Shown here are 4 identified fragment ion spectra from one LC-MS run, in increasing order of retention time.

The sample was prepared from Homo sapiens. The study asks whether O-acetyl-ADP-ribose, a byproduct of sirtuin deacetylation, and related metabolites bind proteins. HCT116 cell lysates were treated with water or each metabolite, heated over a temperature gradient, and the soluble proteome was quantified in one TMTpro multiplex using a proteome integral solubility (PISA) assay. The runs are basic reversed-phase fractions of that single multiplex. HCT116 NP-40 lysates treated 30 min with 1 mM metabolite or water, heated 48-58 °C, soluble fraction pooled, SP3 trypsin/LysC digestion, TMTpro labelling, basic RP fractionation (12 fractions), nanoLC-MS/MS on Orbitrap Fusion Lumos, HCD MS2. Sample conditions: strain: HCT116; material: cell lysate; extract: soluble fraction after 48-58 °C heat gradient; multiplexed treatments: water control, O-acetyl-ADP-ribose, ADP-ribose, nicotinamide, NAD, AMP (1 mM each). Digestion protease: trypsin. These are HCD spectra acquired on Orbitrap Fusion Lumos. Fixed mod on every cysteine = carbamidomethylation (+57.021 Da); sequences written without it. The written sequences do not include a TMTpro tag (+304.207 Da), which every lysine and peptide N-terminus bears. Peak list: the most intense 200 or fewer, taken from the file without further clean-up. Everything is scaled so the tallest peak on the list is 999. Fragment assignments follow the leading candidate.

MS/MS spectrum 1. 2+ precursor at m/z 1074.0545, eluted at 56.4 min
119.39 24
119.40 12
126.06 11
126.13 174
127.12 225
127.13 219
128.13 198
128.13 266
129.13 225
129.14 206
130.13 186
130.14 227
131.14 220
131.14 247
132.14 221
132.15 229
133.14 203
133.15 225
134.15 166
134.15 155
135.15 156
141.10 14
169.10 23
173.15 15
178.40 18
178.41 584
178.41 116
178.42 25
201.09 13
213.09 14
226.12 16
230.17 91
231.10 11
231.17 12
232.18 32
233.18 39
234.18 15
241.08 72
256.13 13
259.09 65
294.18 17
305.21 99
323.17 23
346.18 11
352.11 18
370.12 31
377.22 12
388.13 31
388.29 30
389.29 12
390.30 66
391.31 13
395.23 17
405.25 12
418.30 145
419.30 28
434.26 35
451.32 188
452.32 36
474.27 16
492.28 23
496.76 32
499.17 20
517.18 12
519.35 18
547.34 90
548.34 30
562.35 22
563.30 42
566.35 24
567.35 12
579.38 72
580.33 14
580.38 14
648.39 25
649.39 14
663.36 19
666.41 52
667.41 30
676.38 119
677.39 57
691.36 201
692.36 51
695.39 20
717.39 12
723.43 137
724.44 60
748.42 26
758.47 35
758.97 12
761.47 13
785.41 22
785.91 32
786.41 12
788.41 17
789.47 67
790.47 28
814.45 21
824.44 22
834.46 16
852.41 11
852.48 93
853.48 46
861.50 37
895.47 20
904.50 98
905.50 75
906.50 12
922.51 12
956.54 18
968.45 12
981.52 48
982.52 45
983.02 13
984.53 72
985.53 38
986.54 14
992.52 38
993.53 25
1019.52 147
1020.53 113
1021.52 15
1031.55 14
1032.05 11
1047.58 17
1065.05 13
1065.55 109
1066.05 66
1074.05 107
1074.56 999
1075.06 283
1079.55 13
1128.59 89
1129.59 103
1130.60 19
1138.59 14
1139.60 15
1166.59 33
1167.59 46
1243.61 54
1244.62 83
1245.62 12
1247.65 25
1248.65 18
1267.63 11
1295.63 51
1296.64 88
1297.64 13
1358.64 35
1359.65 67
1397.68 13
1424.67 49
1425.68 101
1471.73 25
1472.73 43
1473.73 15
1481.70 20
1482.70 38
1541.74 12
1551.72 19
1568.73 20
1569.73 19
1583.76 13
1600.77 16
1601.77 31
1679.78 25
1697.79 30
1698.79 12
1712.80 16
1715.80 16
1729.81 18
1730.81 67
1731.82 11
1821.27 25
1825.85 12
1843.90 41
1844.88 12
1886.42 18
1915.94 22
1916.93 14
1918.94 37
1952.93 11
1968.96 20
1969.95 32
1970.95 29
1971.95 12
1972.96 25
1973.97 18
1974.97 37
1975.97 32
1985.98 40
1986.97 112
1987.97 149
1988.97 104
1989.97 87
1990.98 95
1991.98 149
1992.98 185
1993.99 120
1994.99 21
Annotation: 451.32 [y1 +K] | 579.38 [y2 +Q] | 666.41 [y3 +S] | 723.43 [y4 +G] | 852.48 [y5 +E] | 981.52 [y6 +E] | 1128.59 [y7 +F] | 1243.61 [y8 +D] | 1358.64 [y9 +D] | 1471.73 [y10 +L] | 1600.77 [y11 +E] | 1729.81 [y12 +E] | 418.30 [b1 +L] | 547.34 [b2 +E] | 676.38 [b3 +E] | 789.47 [b4 +L] | 904.50 [b5 +D] | 1019.52 [b6 +D] | 1166.59 [b7 +F] | 1295.63 [b8 +E] | 1424.67 [b9 +E] | 1481.70 [b10 +G] | 1568.73 [b11 +S] | 562.35 [y2-17] | 834.46 [y5-18] | 390.30 [a1] | 519.35 [a2] | 648.39 [a3] | 761.47 [a4] | 1138.59 [a7] | 1267.63 [a8] | 1065.05 [p-18^2] | 1065.55 [p-17^2] | 1074.05 [p^2] | 305.21 [intact tag] | 126.13 [tag reporter] | 127.12 [tag reporter] | 127.13 [tag reporter] | 128.13 [tag reporter] | 128.13 [tag reporter] | 129.13 [tag reporter] | 129.14 [tag reporter] | 130.13 [tag reporter] | 130.14 [tag reporter] | 131.14 [tag reporter] | 131.14 [tag reporter] | 132.14 [tag reporter] | 132.15 [tag reporter] | 133.14 [tag reporter] | 133.15 [tag reporter] | 134.15 [tag reporter] | 134.15 [tag reporter] | 135.15 [tag reporter] | 391.31 [a1 13C] | 419.30 [b1 13C] | 452.32 [y1 13C] | 548.34 [b2 13C] | 580.38 [y2 13C] | 649.39 [a3 13C] | 667.41 [y3 13C] | 677.39 [b3 13C] | 724.44 [y4 13C] | 790.47 [b4 13C] | 853.48 [y5 13C] | 905.50 [b5 13C] | 906.50 [b5 13C2] | 982.52 [y6 13C] | 1020.53 [b6 13C] | 1021.52 [b6 13C2] | 1066.05 [p-17^2 13C] | 1129.59 [y7 13C] | 1130.60 [y7 13C2] | 1139.60 [a7 13C] | 1167.59 [b7 13C] | 1472.73 [y10 13C] | 1473.73 [y10 13C2] | 1569.73 [b11 13C] | 1601.77 [y11 13C]
Proposed sequence: LEELDDFEEGSQK (confidence 99%)
Taxon: Homo sapiens; Residues whose order the peaks leave open: none

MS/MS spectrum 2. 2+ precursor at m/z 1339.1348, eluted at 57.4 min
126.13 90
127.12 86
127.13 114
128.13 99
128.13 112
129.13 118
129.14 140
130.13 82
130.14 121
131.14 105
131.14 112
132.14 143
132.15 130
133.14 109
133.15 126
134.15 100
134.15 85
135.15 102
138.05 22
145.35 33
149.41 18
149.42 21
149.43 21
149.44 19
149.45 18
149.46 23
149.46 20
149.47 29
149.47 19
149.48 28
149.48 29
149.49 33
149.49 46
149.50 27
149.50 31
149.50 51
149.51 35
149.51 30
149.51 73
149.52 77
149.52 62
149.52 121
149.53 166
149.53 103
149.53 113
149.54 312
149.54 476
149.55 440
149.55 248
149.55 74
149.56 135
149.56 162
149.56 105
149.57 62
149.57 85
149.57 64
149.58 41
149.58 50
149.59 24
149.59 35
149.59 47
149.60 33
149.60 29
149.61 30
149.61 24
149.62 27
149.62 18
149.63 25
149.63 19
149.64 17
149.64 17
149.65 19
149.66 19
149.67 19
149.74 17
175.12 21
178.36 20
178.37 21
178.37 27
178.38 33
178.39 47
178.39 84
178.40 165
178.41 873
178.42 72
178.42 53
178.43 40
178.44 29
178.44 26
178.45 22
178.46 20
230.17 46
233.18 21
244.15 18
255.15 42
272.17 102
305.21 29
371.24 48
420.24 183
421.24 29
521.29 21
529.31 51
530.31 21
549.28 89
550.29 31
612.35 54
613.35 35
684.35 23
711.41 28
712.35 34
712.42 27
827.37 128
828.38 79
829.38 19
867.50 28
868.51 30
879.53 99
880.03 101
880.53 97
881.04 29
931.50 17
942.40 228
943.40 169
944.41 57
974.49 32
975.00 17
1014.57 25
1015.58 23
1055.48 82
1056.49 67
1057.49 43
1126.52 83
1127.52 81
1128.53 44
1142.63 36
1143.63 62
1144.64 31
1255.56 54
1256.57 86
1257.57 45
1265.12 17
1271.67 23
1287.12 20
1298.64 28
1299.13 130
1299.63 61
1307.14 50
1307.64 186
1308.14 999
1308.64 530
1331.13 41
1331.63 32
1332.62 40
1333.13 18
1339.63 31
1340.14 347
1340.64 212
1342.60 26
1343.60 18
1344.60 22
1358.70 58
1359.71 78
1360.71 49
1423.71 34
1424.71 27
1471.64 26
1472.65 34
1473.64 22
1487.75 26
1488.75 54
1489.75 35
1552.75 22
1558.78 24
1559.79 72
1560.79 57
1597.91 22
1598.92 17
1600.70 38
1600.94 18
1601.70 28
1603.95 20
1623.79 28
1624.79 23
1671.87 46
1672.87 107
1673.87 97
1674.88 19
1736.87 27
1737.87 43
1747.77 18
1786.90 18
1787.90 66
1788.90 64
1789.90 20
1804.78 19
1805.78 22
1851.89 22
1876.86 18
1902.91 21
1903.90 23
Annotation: 175.12 [y1 +R] | 272.17 [y2 +P] | 371.24 [y3 +V] | 529.31 [y5 +GT] | 931.50 [y9] | 420.24 [b1 +D] | 549.28 [b2 +E] | 712.35 [b3 +Y] | 827.37 [b4 +D] | 942.40 [b5 +D] | 1055.48 [b6 +L] | 1126.52 [b7 +A] | 1255.56 [b8 +E] | 1342.60 [b9 +S] | 1471.64 [b10 +E] | 255.15 [y2-17] | 612.35 [y6-64] | 711.41 [y7-64] | 867.50 [y9-64] | 1014.57 [y10-64] | 1142.63 [y11-64] | 1271.67 [y12-64] | 1358.70 [y13-64] | 1487.75 [y14-64] | 1558.78 [y15-64] | 1671.87 [y16-64] | 1786.90 [y17-64] | 521.29 [a2] | 684.35 [a3] | 1307.14 [p-64^2] | 305.21 [intact tag] | 126.13 [tag reporter] | 127.12 [tag reporter] | 127.13 [tag reporter] | 128.13 [tag reporter] | 128.13 [tag reporter] | 129.13 [tag reporter] | 129.14 [tag reporter] | 130.13 [tag reporter] | 130.14 [tag reporter] | 131.14 [tag reporter] | 131.14 [tag reporter] | 132.14 [tag reporter] | 132.15 [tag reporter] | 133.14 [tag reporter] | 133.15 [tag reporter] | 134.15 [tag reporter] | 134.15 [tag reporter] | 135.15 [tag reporter] | 421.24 [b1 13C] | 530.31 [y5 13C] | 550.29 [b2 13C] | 613.35 [y6-64 13C] | 828.38 [b4 13C] | 829.38 [b4 13C2] | 868.51 [y9-64 13C] | 943.40 [b5 13C] | 944.41 [b5 13C2] | 1015.58 [y10-64 13C] | 1056.49 [b6 13C] | 1057.49 [b6 13C2] | 1127.52 [b7 13C] | 1128.53 [b7 13C2] | 1343.60 [b9 13C] | 1344.60 [b9 13C2] | 1359.71 [y13-64 13C] | 1360.71 [y13-64 13C2] | 1472.65 [b10 13C] | 1473.64 [b10 13C2]
Proposed sequence: DEYDDLAESEQFGVVM(ox)GTVPR (confidence 90%)
Taxon: Homo sapiens; Residues whose order the peaks leave open: Q11-F12, G13-M16, G17-T18

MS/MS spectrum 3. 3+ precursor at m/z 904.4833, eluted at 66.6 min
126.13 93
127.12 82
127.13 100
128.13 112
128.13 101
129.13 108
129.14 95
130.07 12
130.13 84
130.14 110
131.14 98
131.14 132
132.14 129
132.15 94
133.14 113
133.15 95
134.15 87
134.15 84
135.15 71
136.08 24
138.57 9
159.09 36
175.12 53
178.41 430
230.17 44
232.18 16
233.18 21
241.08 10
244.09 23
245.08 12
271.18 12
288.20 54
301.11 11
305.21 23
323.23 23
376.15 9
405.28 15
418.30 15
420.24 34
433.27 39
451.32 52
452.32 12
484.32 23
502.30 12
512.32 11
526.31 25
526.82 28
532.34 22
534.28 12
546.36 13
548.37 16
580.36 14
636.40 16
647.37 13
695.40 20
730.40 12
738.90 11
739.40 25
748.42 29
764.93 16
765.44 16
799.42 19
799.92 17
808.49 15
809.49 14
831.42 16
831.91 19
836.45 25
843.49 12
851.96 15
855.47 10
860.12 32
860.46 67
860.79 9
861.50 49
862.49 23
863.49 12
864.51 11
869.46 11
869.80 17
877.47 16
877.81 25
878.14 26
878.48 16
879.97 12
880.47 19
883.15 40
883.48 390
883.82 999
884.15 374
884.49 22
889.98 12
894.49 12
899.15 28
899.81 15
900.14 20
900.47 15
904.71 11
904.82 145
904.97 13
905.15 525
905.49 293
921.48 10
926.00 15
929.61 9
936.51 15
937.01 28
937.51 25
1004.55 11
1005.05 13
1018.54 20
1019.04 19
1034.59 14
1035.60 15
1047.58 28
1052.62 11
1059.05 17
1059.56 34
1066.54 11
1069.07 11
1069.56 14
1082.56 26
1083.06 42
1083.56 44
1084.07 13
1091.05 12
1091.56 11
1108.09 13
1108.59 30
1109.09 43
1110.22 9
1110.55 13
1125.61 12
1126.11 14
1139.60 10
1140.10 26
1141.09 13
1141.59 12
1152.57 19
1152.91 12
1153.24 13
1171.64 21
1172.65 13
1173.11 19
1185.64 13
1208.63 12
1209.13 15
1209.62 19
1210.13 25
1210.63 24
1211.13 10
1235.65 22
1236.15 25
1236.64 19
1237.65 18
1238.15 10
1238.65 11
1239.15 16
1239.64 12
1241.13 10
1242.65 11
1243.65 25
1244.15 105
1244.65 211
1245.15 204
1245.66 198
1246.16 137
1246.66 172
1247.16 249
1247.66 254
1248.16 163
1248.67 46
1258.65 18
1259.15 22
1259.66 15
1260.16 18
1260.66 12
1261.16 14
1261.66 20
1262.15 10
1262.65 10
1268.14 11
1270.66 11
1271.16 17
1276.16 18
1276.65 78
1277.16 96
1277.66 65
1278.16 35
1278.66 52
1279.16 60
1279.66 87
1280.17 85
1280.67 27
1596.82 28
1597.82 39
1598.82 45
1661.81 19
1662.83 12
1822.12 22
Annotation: 175.12 [y1 +R] | 288.20 [y2 +L] | 1235.65 [y10] | 433.27 [b1 +Q] | 532.34 [b2 +V] | 695.40 [b3 +Y] | 808.49 [b4 +L] | 526.31 [b6^2 +SR] | 738.90 [b10^2] | 879.97 [b13^2 +PQG] | 936.51 [b14^2 +L] | 1082.56 [b16^2 +YE] | 271.18 [y2-17] | 484.32 [y4-64] | 1171.64 [y10-64] | 1596.82 [y14-64] | 1034.59 [b6-17] | 405.28 [a1] | 883.15 [p-64^3] | 136.08 [Y immonium] | 305.21 [intact tag] | 126.13 [tag reporter] | 127.12 [tag reporter] | 127.13 [tag reporter] | 128.13 [tag reporter] | 128.13 [tag reporter] | 129.13 [tag reporter] | 129.14 [tag reporter] | 130.13 [tag reporter] | 130.14 [tag reporter] | 131.14 [tag reporter] | 131.14 [tag reporter] | 132.14 [tag reporter] | 132.15 [tag reporter] | 133.14 [tag reporter] | 133.15 [tag reporter] | 134.15 [tag reporter] | 134.15 [tag reporter] | 135.15 [tag reporter] | 526.82 [b6^2 13C] | 809.49 [b4 13C] | 880.47 [b13^2 13C] | 937.01 [b14^2 13C] | 937.51 [b14^2 13C2] | 1035.60 [b6-17 13C] | 1083.06 [b16^2 13C] | 1083.56 [b16^2 13C2] | 1084.07 [b16^2 13C3] | 1172.65 [y10-64 13C] | 1236.64 [y10 13C] | 1237.65 [y10 13C2] | 1238.65 [y10 13C3] | 1597.82 [y14-64 13C] | 1598.82 [y14-64 13C2]
Proposed sequence: QVYLSRPPACPQGLYELM(ox)LR (confidence 90%)
Taxon: Homo sapiens; Residues whose order the peaks leave open: S5-R6, P7-C10, P11-G13, Y15-E16, L17-M18

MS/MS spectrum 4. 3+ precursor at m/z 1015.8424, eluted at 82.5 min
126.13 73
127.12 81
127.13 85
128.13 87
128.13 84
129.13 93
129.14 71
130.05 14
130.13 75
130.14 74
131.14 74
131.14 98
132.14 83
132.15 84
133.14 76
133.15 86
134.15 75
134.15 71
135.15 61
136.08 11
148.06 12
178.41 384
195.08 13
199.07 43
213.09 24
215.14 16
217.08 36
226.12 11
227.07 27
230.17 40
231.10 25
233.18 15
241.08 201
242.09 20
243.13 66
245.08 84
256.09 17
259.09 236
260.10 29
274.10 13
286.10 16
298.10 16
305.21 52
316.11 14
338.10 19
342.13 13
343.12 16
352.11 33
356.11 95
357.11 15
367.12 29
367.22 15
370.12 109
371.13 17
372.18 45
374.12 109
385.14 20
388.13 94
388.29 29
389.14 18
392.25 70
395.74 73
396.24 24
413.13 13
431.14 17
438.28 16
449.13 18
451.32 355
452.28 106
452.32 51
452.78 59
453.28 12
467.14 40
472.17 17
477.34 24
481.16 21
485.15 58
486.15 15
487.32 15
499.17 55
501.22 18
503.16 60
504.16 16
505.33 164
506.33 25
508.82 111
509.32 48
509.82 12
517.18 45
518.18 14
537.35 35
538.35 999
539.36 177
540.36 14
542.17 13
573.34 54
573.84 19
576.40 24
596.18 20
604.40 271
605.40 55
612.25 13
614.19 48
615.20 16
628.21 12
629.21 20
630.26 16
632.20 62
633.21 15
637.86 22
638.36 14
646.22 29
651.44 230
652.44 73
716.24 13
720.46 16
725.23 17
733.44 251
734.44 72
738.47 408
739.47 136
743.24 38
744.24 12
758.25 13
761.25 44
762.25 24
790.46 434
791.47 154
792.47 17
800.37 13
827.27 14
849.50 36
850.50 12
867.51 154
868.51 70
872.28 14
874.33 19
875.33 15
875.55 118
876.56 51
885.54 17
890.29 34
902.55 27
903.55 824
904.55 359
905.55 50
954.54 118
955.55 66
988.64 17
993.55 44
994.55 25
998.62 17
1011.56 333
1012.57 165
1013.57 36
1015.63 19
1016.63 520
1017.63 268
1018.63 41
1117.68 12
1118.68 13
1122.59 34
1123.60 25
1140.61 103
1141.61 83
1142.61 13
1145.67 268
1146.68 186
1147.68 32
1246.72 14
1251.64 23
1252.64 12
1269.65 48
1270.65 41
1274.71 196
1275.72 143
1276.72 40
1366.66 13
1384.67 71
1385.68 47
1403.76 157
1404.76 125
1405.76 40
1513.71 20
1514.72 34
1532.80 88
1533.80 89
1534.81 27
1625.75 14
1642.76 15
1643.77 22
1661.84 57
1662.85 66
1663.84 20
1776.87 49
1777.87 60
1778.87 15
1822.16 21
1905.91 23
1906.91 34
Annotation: 451.32 [y1 +K] | 538.35 [y2 +S] | 651.44 [y3 +I] | 738.47 [y4 +S] | 867.51 [y5 +E] | 954.54 [y6 +S] | 1011.56 [y7 +G] | 1140.61 [y8 +E] | 1269.65 [y9 +E] | 1384.67 [y10 +D] | 1513.71 [y11 +E] | 1642.76 [y12 +E] | 392.25 [b1 +S] | 505.33 [b2 +I] | 604.40 [b3 +V] | 733.44 [b4 +E] | 790.46 [b5 +G] | 903.55 [b6 +I] | 1145.67 [b8 +IE] | 1274.71 [b9 +E] | 1403.76 [b10 +E] | 1532.80 [b11 +E] | 1661.84 [b12 +E] | 1776.87 [b13 +D] | 1905.91 [b14 +E] | 720.46 [y4-18] | 849.50 [y5-18] | 993.55 [y7-18] | 1122.59 [y8-18] | 1251.64 [y9-18] | 1366.66 [y10-18] | 487.32 [b2-18] | 885.54 [b6-18] | 998.62 [b7-18] | 477.34 [a2] | 576.40 [a3] | 875.55 [a6] | 1117.68 [a8] | 1246.72 [a9] | 199.07 [internal SE-18] | 215.14 [internal IE-28] | 217.08 [internal SE] | 227.07 [internal ED-18] | 231.10 [internal EE-28] | 241.08 [internal EE-18] | 243.13 [internal IE] | 245.08 [internal ED] | 256.09 [internal EGS-18] | 259.09 [internal EE] | 274.10 [internal EGS] | 298.10 [internal EEG-18] | 316.11 [internal EEG] | 356.11 [internal EED-18] | 370.12 [internal EEE-18] | 372.18 [internal IEE] | 374.12 [internal EED] | 388.13 [internal EEE] | 431.14 [internal DEEG] | 501.22 [internal IEEE] | 503.16 [internal EEED] | 517.18 [internal EEEE] | 305.21 [intact tag] | 126.13 [tag reporter] | 127.12 [tag reporter] | 127.13 [tag reporter] | 128.13 [tag reporter] | 128.13 [tag reporter] | 129.13 [tag reporter] | 129.14 [tag reporter] | 130.13 [tag reporter] | 130.14 [tag reporter] | 131.14 [tag reporter] | 131.14 [tag reporter] | 132.14 [tag reporter] | 132.15 [tag reporter] | 133.14 [tag reporter] | 133.15 [tag reporter] | 134.15 [tag reporter] | 134.15 [tag reporter] | 135.15 [tag reporter] | 242.09 [internal EE-18 13C] | 260.10 [internal EE 13C] | 357.11 [internal EED-18 13C] | 371.13 [internal EEE-18 13C] | 389.14 [internal EEE 13C] | 452.32 [y1 13C] | 504.16 [internal EEED 13C] | 506.33 [b2 13C] | 518.18 [internal EEEE 13C] | 539.36 [y2 13C] | 540.36 [y2 13C2] | 605.40 [b3 13C] | 652.44 [y3 13C] | 734.44 [b4 13C] | 739.47 [y4 13C] | 791.47 [b5 13C] | 792.47 [b5 13C2] | 850.50 [y5-18 13C] | 868.51 [y5 13C] | 876.56 [a6 13C] | 904.55 [b6 13C] | 905.55 [b6 13C2] | 955.55 [y6 13C] | 994.55 [y7-18 13C] | 1012.57 [y7 13C] | 1013.57 [y7 13C2] | 1118.68 [a8 13C] | 1123.60 [y8-18 13C] | 1141.61 [y8 13C] | 1142.61 [y8 13C2] | 1146.68 [b8 13C] | 1147.68 [b8 13C2] | 1252.64 [y9-18 13C] | 1270.65 [y9 13C] | 1275.72 [b9 13C] | 1276.72 [b9 13C2] | 1385.68 [y10 13C] | 1404.76 [b10 13C] | 1405.76 [b10 13C2] | 1514.72 [y11 13C] | 1533.80 [b11 13C] | 1534.81 [b11 13C2] | 1643.77 [y12 13C] | 1662.85 [b12 13C] | 1663.84 [b12 13C2] | 1777.87 [b13 13C] | 1778.87 [b13 13C2] | 1906.91 [b14 13C]
Proposed sequence: SIVEGIIEEEEEDEEGSESISK (confidence 99%)
Taxon: Homo sapiens; Residues whose order the peaks leave open: I7-E8